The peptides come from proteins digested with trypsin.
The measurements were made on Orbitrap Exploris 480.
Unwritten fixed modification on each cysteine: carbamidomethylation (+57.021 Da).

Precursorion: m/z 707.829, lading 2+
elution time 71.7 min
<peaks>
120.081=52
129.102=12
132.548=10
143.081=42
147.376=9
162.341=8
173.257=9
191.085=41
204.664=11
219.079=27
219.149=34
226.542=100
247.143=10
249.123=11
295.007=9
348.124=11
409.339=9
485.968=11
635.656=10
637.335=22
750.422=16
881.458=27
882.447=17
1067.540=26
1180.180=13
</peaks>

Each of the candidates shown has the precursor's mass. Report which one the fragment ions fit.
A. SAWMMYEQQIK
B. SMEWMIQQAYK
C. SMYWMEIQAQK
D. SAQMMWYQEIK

The answer is B. Ion matches (b and y): 0 for A, 6 for B, 1 for C and 0 for D.

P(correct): 99%
Peaks accounted for: y5 at 637.335, y6 at 750.422, y7 at 881.458, y8 at 1067.540, b2 at 219.079, b3 at 348.124, y1-H2O at 129.102, a2 at 191.085